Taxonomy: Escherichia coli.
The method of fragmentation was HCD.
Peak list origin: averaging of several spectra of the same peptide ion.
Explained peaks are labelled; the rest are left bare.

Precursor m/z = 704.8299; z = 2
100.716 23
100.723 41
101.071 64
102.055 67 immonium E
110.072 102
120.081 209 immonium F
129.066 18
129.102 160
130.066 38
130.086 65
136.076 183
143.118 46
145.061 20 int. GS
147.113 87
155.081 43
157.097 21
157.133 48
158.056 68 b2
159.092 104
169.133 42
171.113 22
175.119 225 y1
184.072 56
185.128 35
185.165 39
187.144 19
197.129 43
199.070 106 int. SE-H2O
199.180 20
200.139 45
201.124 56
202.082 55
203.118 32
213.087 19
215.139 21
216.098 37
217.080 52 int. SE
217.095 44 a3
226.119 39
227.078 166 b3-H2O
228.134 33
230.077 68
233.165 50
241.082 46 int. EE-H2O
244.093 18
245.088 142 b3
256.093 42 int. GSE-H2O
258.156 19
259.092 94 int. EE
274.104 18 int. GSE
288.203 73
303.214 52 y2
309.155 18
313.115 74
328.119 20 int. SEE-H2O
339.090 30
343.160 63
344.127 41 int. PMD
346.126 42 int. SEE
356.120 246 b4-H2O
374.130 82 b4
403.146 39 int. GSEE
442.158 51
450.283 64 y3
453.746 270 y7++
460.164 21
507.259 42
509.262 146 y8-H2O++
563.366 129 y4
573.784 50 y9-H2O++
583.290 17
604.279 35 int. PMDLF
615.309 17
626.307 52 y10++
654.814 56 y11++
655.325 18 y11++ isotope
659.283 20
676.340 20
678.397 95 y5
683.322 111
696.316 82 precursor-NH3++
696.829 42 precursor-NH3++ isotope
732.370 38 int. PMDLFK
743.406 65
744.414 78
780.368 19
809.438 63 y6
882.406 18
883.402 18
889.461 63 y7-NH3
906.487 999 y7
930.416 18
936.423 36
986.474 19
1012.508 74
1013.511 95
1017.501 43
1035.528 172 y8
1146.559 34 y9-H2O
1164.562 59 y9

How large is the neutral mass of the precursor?
Evaluating 2 × (m/z − 1.00728) gives 1407.645 Da.

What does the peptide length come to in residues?
Residue count: 12.

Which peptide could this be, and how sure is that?
[+43.0058]-GGSEEPMDLFKR
Certainty: 99%

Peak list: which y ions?
y1, y2, y3, y4, y5, y6, y7, y8, y9, y10 and y11.